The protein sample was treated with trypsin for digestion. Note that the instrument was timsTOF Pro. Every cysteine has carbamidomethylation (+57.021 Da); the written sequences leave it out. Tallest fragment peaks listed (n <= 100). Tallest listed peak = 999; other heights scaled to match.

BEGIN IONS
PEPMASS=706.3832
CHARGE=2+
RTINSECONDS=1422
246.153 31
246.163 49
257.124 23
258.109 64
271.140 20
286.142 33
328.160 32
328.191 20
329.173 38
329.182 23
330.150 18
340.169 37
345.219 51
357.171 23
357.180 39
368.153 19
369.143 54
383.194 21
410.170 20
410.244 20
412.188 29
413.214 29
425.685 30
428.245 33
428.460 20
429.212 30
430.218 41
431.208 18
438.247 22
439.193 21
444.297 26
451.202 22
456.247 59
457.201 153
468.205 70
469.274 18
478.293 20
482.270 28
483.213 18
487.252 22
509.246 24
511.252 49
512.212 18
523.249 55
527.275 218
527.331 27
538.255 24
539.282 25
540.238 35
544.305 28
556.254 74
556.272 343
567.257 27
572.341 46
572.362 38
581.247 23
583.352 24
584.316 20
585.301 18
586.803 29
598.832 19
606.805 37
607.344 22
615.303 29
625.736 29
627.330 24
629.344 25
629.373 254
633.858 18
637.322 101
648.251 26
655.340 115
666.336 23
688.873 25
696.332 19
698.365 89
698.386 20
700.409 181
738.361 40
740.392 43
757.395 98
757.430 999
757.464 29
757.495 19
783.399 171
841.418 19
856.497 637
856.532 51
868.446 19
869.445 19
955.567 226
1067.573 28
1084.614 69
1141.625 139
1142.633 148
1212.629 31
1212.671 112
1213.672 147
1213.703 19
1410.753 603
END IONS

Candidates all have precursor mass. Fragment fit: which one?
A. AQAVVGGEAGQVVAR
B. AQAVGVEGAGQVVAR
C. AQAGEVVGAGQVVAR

C
Matches among the b and y ions: 11 for A, 12 for B and 19 for C.

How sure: confident
Identified fragments: y2 = 246.153; internal QAG = 257.124; internal AGE = 258.109; b3 = 271.140; internal GEV = 286.142; b4 = 328.160; y3 = 345.219; a5 = 429.212; b5-H2O = 439.193; y4 = 444.297; b5 = 457.201; y10++ = 478.293; b6-H2O = 538.255; b6 = 556.272; y5 = 572.341; y6 = 629.373; b7-H2O = 637.322; b7 = 655.340; y7 = 700.409; y8-NH3 = 740.392; y8 = 757.430; b9 = 783.399; y9 = 856.497; y10 = 955.567; y11-NH3 = 1067.573; y11 = 1084.614; y12 = 1141.625; y12 13C = 1142.633; y13 = 1212.671; y13 13C = 1213.672